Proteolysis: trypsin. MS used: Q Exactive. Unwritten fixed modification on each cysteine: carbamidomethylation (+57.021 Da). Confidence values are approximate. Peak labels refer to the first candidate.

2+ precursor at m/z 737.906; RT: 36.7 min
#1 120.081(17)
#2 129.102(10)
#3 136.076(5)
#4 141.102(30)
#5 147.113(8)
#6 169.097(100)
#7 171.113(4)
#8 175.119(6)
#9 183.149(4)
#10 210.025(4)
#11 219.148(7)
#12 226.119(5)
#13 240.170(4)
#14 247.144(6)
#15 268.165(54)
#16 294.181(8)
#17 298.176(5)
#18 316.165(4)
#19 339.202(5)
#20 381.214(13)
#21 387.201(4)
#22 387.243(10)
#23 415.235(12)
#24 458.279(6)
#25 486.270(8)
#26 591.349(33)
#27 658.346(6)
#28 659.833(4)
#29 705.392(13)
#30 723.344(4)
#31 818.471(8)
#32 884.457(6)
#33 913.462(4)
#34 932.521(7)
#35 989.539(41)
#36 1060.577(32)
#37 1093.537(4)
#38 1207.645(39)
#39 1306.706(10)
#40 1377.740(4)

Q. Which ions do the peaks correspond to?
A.
y1 +K: 147.113
y2 +F: 294.181
y3 +S: 381.214
y5 +PI: 591.349
y6 +N: 705.392
y7 +L: 818.471
y8 +N: 932.521
y9 +G: 989.539
y10 +A: 1060.577
y11 +F: 1207.645
y12 +V: 1306.706
y13 +A: 1377.740
b2 +PA: 169.097
b3 +V: 268.165
b4 +F: 415.235
b5 +A: 486.270
b9: 884.457
y1-18: 129.102
a2: 141.102
a3: 240.170
a5: 458.279
internal AV: 171.113
internal VF-28: 219.148
internal VF: 247.144
internal PIS: 298.176
F immonium: 120.081

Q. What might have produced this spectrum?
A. PAVFAGNLNPISFK - very strong, 99%

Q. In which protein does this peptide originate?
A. Alveolin domain containing intermediate filament IMC10 (BN1205_025290, B6KJB9), residues 433 to 446.

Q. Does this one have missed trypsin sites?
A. There are none.

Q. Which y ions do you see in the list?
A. y1, y2, y3, y5, y6, y7, y8, y9, y10, y11, y12 and y13.

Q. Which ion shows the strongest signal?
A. The peak at m/z 169.097 is b2: the first 2 residues (PA), charge 1+.